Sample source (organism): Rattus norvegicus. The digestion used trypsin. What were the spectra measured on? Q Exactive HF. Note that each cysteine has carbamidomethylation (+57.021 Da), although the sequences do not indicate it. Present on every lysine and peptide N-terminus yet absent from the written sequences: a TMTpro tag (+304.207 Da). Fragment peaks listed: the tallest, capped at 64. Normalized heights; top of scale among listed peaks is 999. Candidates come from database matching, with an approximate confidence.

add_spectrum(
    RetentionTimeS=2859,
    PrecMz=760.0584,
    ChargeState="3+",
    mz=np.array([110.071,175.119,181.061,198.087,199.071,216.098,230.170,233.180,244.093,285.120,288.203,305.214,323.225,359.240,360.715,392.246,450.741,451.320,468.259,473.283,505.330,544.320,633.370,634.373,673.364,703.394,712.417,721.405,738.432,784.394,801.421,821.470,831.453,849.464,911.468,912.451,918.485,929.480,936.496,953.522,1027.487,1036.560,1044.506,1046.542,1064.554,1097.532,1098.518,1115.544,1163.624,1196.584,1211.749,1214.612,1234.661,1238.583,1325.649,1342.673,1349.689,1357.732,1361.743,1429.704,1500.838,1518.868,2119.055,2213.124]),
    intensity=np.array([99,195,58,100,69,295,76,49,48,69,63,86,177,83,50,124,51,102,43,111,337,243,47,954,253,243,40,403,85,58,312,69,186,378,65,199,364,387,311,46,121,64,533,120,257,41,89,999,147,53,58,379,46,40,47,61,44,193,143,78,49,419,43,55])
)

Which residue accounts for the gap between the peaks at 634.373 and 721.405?
The peaks are 87.032 apart, matching serine (S) with residue mass 87.032.

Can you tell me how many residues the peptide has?
18 residues.

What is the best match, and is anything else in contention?
SLESQSQVADQQEANALR, confident

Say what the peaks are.
y10 at 1115.544, b3 at 634.373, y9 at 1044.506, b4 at 721.405, y8 at 929.480, y11 at 1214.612, b5 at 849.464, b6-H2O at 918.485, b2 at 505.330, y7 at 801.421, b6 at 936.496, SQ internal at 216.098, b7 at 1064.554, y6 at 673.364, y5 at 544.320, b4-H2O at 703.394, y8-NH3 at 912.451, y1 at 175.119, b5-H2O at 831.453, b8 at 1163.624, b1 at 392.246, y9-NH3 at 1027.487, b7-H2O at 1046.542, y4 at 473.283, SQ-H2O internal at 198.087, y10-NH3 at 1098.518, cleaved tag at 305.214, y3 at 359.240, y13 at 1429.704, a5 at 821.470, y8-H2O at 911.468, a7 at 1036.560, y2 at 288.203, y12 at 1342.673, y7-NH3 at 784.394, DQ internal at 244.093, y12-NH3 at 1325.649, b9 at 1234.661, b10 at 1349.689, y10-H2O at 1097.532

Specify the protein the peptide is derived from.
Poly [ADP-ribose] polymerase (Parp10, A0A8I6AH37), residues 634 to 651.